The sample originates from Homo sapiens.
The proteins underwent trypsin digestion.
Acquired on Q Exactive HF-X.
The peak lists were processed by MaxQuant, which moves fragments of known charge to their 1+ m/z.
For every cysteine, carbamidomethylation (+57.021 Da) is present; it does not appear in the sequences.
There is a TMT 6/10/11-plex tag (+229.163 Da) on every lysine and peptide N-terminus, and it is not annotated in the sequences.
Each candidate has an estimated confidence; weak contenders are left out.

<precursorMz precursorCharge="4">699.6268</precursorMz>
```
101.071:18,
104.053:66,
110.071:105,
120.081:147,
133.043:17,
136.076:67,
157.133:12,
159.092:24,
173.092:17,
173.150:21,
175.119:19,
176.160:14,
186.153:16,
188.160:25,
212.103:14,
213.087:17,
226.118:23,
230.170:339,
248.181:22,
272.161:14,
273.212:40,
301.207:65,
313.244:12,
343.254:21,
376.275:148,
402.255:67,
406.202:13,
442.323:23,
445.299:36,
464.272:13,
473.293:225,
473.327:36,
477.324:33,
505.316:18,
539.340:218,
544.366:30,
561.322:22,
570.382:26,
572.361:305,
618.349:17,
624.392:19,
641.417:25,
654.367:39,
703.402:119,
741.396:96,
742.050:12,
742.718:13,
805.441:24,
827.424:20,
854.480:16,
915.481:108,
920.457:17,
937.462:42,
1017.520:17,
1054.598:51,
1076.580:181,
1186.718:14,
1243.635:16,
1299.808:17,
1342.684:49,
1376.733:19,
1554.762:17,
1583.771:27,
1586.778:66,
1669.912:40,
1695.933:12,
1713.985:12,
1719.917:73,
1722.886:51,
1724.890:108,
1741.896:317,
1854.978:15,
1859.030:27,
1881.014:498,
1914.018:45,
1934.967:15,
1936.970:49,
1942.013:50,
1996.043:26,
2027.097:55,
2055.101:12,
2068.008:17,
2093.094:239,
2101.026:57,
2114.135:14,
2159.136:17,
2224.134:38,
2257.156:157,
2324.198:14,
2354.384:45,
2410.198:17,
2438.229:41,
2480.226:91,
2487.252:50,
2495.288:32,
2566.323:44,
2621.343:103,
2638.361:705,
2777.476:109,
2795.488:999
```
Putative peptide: ATAVMPDGQFKDISLSDYK and a sodium ion in place of a proton (+21.982 Da), position not fixed by the fragments
Estimated probability: 90%
Protein's organism: Homo sapiens
Observed mass: 2794.478 Da
Peak annotations: y1 (376.28) | y2 (539.34) | y3 (654.37) | y4 (741.40) | y5 (854.48) | y7 (1054.60) | y10 (1695.93) | y12 (1881.01) | y13 (1996.04) | y14 (2093.09) | y15 (2224.13) | y15+++ (742.05) | y18 (2495.29) | b1 (301.21) | b2 (402.26) | b3 (473.29) | b4 (572.36) | b5 (703.40) | b7 (915.48) | b12 (1741.90) | b13 (1854.98) | b14 (1942.01) | b15 (2055.10) | b17 (2257.16) | a1 (273.21) | a3 (445.30) | a4 (544.37) | a14 (1914.02) | a15 (2027.10) | precursor (2795.49) | int TA (173.09) | int PD (213.09) | int TAV (272.16) | immonium Q (101.07) | immonium M (104.05) | immonium F (120.08) | immonium Y (136.08) | intact tag (230.17)